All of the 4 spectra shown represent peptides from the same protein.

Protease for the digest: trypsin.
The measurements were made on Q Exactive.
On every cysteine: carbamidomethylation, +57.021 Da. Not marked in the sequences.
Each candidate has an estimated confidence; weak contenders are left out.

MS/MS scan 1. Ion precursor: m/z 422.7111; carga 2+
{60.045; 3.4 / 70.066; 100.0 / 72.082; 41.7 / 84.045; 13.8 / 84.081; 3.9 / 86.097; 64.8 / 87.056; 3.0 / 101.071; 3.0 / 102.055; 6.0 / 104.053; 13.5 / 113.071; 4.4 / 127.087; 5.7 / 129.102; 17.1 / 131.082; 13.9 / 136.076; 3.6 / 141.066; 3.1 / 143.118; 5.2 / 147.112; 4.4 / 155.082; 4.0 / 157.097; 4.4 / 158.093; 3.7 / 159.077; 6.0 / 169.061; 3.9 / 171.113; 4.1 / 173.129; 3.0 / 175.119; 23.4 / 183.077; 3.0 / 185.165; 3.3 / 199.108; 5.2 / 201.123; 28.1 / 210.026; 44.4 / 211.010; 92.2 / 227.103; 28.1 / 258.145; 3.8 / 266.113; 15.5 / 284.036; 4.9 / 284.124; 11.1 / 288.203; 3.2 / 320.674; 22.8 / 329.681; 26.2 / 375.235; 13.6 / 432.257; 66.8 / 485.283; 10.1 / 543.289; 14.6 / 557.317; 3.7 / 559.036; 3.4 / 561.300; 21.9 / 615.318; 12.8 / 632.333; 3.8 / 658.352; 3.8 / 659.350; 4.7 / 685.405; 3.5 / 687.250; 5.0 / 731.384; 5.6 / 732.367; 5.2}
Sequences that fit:
- EGPEGSIR (confidence 0.99)
Assigned peaks:
{60.045; 3.4 Imm-S / 70.066; 100.0 Imm-P / 72.082; 41.7 ? / 84.045; 13.8 Imm-E-H2O / 84.081; 3.9 ? / 86.097; 64.8 Imm-L/I / 87.056; 3.0 ? / 101.071; 3.0 ? / 102.055; 6.0 a1 / 104.053; 13.5 ? / 113.071; 4.4 ? / 127.087; 5.7 int. GP-CO / 129.102; 17.1 ? / 131.082; 13.9 ? / 136.076; 3.6 ? / 141.066; 3.1 ? / 143.118; 5.2 ? / 147.112; 4.4 ? / 155.082; 4.0 int. GP / 157.097; 4.4 ? / 158.093; 3.7 y1-NH3 / 159.077; 6.0 a2 / 169.061; 3.9 b2-H2O / 171.113; 4.1 ? / 173.129; 3.0 int. SI-CO / 175.119; 23.4 y1 / 183.077; 3.0 ? / 185.165; 3.3 ? / 199.108; 5.2 int. PE-CO / 201.123; 28.1 int. SI / 210.026; 44.4 ? / 211.010; 92.2 ? / 227.103; 28.1 int. PE / 258.145; 3.8 int. GSI / 266.113; 15.5 b3-H2O / 284.036; 4.9 ? / 284.124; 11.1 b3 / 288.203; 3.2 y2 / 320.674; 22.8 y6-H2O^2 / 329.681; 26.2 y6^2 / 375.235; 13.6 y3 / 432.257; 66.8 y4 / 485.283; 10.1 ? / 543.289; 14.6 y5-H2O / 557.317; 3.7 ? / 559.036; 3.4 ? / 561.300; 21.9 y5 / 615.318; 12.8 ? / 632.333; 3.8 ? / 658.352; 3.8 y6 / 659.350; 4.7 ? / 685.405; 3.5 ? / 687.250; 5.0 ? / 731.384; 5.6 ? / 732.367; 5.2 ?}

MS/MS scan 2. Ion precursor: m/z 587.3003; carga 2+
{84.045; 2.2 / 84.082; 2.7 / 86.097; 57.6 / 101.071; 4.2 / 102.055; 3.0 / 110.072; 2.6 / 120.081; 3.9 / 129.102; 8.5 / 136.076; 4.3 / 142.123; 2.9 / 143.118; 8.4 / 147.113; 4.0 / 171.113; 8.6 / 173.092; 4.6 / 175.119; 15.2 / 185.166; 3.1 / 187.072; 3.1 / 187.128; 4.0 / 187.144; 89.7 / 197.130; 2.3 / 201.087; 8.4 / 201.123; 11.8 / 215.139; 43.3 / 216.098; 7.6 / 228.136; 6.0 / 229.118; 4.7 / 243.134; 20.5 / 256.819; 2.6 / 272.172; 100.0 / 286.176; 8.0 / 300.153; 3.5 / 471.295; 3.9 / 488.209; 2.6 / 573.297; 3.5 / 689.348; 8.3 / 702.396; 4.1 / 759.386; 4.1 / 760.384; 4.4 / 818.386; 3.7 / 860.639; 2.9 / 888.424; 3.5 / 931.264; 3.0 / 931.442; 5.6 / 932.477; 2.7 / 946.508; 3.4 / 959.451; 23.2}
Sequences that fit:
- TIAEWSVDPR (confidence 0.99)
Assigned peaks:
{84.045; 2.2 Imm-E-H2O / 84.082; 2.7 ? / 86.097; 57.6 Imm-L/I / 101.071; 4.2 ? / 102.055; 3.0 Imm-E / 110.072; 2.6 ? / 120.081; 3.9 ? / 129.102; 8.5 ? / 136.076; 4.3 ? / 142.123; 2.9 ? / 143.118; 8.4 ? / 147.113; 4.0 ? / 171.113; 8.6 ? / 173.092; 4.6 int. AE-CO / 175.119; 15.2 y1 / 185.166; 3.1 ? / 187.072; 3.1 ? / 187.128; 4.0 ? / 187.144; 89.7 a2 / 197.130; 2.3 b2-H2O / 201.087; 8.4 int. AE / 201.123; 11.8 ? / 215.139; 43.3 b2 / 216.098; 7.6 ? / 228.136; 6.0 ? / 229.118; 4.7 ? / 243.134; 20.5 ? / 256.819; 2.6 ? / 272.172; 100.0 y2 / 286.176; 8.0 b3 / 300.153; 3.5 ? / 471.295; 3.9 ? / 488.209; 2.6 ? / 573.297; 3.5 y5 / 689.348; 8.3 ? / 702.396; 4.1 ? / 759.386; 4.1 y6 / 760.384; 4.4 ? / 818.386; 3.7 ? / 860.639; 2.9 ? / 888.424; 3.5 y7 / 931.264; 3.0 ? / 931.442; 5.6 ? / 932.477; 2.7 ? / 946.508; 3.4 ? / 959.451; 23.2 y8}

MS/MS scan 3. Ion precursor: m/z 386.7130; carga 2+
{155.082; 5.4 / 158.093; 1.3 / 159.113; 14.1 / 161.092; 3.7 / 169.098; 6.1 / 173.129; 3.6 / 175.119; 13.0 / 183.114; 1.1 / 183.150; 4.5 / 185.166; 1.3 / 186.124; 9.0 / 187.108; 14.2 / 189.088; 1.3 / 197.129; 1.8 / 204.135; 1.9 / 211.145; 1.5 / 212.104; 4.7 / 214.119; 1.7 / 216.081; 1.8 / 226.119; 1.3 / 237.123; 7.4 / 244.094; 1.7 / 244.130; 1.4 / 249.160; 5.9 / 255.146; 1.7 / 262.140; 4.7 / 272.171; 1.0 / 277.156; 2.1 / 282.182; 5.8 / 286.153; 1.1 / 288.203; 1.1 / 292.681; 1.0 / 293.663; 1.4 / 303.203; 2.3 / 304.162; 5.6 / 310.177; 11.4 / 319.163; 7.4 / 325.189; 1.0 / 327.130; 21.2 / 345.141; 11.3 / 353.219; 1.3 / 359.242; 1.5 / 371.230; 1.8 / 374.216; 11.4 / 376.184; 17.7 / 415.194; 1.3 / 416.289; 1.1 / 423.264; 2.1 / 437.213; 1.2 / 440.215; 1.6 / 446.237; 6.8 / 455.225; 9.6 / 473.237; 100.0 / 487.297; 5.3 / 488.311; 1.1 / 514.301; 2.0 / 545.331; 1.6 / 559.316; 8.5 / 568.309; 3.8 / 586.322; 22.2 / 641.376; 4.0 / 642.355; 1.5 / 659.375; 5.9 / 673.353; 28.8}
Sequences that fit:
- VSLPGGDK (confidence 0.99)
Assigned peaks:
{155.082; 5.4 int. PG / 158.093; 1.3 ? / 159.113; 14.1 a2 / 161.092; 3.7 ? / 169.098; 6.1 b2-H2O / 173.129; 3.6 ? / 175.119; 13.0 ? / 183.114; 1.1 ? / 183.150; 4.5 int. LP-CO / 185.166; 1.3 ? / 186.124; 9.0 ? / 187.108; 14.2 b2 / 189.088; 1.3 ? / 197.129; 1.8 ? / 204.135; 1.9 ? / 211.145; 1.5 int. LP / 212.104; 4.7 int. PGG / 214.119; 1.7 ? / 216.081; 1.8 ? / 226.119; 1.3 ? / 237.123; 7.4 y5^2 / 244.094; 1.7 ? / 244.130; 1.4 y2-H2O / 249.160; 5.9 ? / 255.146; 1.7 ? / 262.140; 4.7 y2 / 272.171; 1.0 ? / 277.156; 2.1 ? / 282.182; 5.8 b3-H2O / 286.153; 1.1 ? / 288.203; 1.1 ? / 292.681; 1.0 ? / 293.663; 1.4 y6^2 / 303.203; 2.3 ? / 304.162; 5.6 ? / 310.177; 11.4 ? / 319.163; 7.4 y3 / 325.189; 1.0 int. LPGG / 327.130; 21.2 int. PGGD / 345.141; 11.3 ? / 353.219; 1.3 ? / 359.242; 1.5 ? / 371.230; 1.8 ? / 374.216; 11.4 ? / 376.184; 17.7 y4 / 415.194; 1.3 ? / 416.289; 1.1 ? / 423.264; 2.1 ? / 437.213; 1.2 ? / 440.215; 1.6 ? / 446.237; 6.8 ? / 455.225; 9.6 y5-H2O / 473.237; 100.0 y5 / 487.297; 5.3 ? / 488.311; 1.1 ? / 514.301; 2.0 ? / 545.331; 1.6 ? / 559.316; 8.5 ? / 568.309; 3.8 y6-H2O / 586.322; 22.2 y6 / 641.376; 4.0 ? / 642.355; 1.5 ? / 659.375; 5.9 ? / 673.353; 28.8 y7}

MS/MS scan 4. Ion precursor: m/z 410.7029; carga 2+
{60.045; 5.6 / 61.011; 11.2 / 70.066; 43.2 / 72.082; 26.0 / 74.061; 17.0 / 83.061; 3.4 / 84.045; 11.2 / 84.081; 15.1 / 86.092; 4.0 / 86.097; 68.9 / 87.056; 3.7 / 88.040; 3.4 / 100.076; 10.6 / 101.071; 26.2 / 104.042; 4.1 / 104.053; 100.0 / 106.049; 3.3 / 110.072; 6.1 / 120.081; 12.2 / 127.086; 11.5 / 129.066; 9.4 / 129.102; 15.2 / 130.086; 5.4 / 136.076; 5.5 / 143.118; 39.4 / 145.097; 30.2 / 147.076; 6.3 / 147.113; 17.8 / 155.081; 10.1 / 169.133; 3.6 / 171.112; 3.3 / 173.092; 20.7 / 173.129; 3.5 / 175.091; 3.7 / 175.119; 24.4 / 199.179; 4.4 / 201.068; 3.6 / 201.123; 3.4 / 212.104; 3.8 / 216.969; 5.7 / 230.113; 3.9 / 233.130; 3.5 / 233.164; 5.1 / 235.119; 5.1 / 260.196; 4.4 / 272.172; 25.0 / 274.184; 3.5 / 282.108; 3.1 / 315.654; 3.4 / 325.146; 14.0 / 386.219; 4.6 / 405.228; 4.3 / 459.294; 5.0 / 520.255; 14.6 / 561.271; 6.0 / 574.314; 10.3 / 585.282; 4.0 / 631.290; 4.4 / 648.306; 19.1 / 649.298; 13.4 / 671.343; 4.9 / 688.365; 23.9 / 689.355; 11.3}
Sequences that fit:
- ATQDMVR (confidence 0.98)
Assigned peaks:
{60.045; 5.6 ? / 61.011; 11.2 ? / 70.066; 43.2 ? / 72.082; 26.0 Imm-V / 74.061; 17.0 Imm-T / 83.061; 3.4 ? / 84.045; 11.2 Imm-Q-NH3 / 84.081; 15.1 ? / 86.092; 4.0 ? / 86.097; 68.9 ? / 87.056; 3.7 ? / 88.040; 3.4 Imm-D / 100.076; 10.6 ? / 101.071; 26.2 Imm-Q / 104.042; 4.1 ? / 104.053; 100.0 Imm-M / 106.049; 3.3 ? / 110.072; 6.1 ? / 120.081; 12.2 ? / 127.086; 11.5 ? / 129.066; 9.4 ? / 129.102; 15.2 ? / 130.086; 5.4 ? / 136.076; 5.5 ? / 143.118; 39.4 ? / 145.097; 30.2 a2 / 147.076; 6.3 ? / 147.113; 17.8 ? / 155.081; 10.1 b2-H2O / 169.133; 3.6 ? / 171.112; 3.3 ? / 173.092; 20.7 b2 / 173.129; 3.5 ? / 175.091; 3.7 ? / 175.119; 24.4 y1 / 199.179; 4.4 ? / 201.068; 3.6 ? / 201.123; 3.4 ? / 212.104; 3.8 ? / 216.969; 5.7 ? / 230.113; 3.9 ? / 233.130; 3.5 ? / 233.164; 5.1 ? / 235.119; 5.1 ? / 260.196; 4.4 ? / 272.172; 25.0 ? / 274.184; 3.5 y2 / 282.108; 3.1 ? / 315.654; 3.4 y5-H2O^2 / 325.146; 14.0 ? / 386.219; 4.6 ? / 405.228; 4.3 y3 / 459.294; 5.0 ? / 520.255; 14.6 y4 / 561.271; 6.0 ? / 574.314; 10.3 ? / 585.282; 4.0 ? / 631.290; 4.4 y5-NH3 / 648.306; 19.1 y5 / 649.298; 13.4 ? / 671.343; 4.9 ? / 688.365; 23.9 ? / 689.355; 11.3 ?}

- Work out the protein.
  Nucleoside-diphosphate kinase (THAPSDRAFT_2386, B8BU77, Thalassiosira pseudonana).

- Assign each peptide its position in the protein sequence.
  ATQDMVR (49-55), EGPEGSIR (220-227), TIAEWSVDPR (289-298), VSLPGGDK (299-306).

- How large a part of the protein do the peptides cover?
  33 of 336 residues, which is 10%.